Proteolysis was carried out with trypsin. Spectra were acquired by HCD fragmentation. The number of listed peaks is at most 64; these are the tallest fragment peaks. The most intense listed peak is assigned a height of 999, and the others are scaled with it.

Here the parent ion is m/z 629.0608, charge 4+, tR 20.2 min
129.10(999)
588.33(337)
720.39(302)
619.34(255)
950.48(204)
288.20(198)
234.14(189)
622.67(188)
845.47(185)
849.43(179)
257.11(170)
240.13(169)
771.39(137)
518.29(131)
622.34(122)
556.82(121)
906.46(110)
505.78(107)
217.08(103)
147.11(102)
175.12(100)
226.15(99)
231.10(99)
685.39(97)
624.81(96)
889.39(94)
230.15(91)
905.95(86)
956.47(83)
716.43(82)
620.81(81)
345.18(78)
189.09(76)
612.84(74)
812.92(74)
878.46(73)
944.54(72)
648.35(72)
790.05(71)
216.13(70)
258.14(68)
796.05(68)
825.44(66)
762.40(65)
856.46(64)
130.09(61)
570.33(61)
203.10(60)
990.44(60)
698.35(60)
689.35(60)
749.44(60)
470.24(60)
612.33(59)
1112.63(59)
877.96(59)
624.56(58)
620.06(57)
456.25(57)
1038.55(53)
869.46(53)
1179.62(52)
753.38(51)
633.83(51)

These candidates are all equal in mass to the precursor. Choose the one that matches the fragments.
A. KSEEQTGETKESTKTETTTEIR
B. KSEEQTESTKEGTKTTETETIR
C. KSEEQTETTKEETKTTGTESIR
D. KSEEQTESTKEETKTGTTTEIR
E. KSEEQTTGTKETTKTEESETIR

Choose A, KSEEQTGETKESTKTETTTEIR. The number of matched b and y ions is 18 for A, 11 for B, 6 for C, 10 for D and 7 for E.

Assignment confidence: confident, 99%
Matched peaks: 720.39 = y6, 619.34 = y5, 950.48 = y8, 288.20 = y2, 849.43 = y7, 518.29 = y4, 906.46 = y16++ 13C, 175.12 = y1, 624.81 = prec-NH3++++, 889.39 = b8, 905.95 = y16++, 956.47 = y17++, 345.18 = b3, 812.92 = y14++, 216.13 = b2, 762.40 = y13++, 990.44 = b9, 698.35 = y12++, 689.35 = y12-H2O++, 624.56 = prec-H2O++++, 1179.62 = y10, 633.83 = y11++